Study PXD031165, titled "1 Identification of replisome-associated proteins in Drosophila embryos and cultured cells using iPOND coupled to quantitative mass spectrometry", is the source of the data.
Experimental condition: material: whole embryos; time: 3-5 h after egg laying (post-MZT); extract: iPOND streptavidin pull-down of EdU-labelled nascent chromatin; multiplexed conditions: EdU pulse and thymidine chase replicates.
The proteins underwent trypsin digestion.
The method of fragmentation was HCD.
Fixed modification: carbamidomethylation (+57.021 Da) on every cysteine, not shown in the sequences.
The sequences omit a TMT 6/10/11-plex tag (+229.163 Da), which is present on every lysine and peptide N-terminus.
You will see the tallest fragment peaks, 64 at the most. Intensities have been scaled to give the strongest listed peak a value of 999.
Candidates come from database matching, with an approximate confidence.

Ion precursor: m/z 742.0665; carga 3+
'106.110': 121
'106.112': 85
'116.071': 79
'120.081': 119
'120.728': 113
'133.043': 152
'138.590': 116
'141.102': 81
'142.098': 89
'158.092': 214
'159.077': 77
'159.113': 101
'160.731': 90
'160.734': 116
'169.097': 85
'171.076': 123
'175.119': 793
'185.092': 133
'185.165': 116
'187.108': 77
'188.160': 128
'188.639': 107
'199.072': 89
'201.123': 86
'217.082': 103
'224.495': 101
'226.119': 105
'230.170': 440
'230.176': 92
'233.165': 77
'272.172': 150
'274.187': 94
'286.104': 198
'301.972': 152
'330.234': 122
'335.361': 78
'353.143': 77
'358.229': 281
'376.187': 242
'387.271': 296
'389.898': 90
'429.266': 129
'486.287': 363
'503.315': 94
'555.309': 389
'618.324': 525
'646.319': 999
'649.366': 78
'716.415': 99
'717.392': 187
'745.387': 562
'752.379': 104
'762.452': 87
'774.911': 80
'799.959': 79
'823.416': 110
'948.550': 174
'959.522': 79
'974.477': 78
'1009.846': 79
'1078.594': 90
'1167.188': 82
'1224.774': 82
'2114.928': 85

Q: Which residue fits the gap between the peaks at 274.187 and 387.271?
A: Observed difference: 113.084. Matching residue: leucine or isoleucine (L/I). Residue mass: 113.084.

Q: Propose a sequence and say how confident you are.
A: QAGCVITTSESVIFDLVR (confidence 0.99)

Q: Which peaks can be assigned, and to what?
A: 120.081 [imm F]; 133.043 [imm C(cam)]; 158.092 [y_1-NH3]; 159.113 [internal SV-CO]; 169.097 [internal SV-H2O]; 175.119 [y_1]; 187.108 [internal SV]; 199.072 [internal SE-H2O]; 217.082 [internal SE]; 230.170 [cleaved tag]; 274.187 [y_2]; 330.234 [a_1]; 358.229 [b_1]; 376.187 [internal IFD]; 387.271 [y_3]; 429.266 [b_2]; 486.287 [b_3]; 618.324 [a_4]; 646.319 [b_4]; 649.366 [y_5]; 717.392 [a_5]; 745.387 [b_5]; 762.452 [y_6]; 948.550 [y_8]; 959.522 [b_7]

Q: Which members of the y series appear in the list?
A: y1, y2, y3, y5, y6 and y8.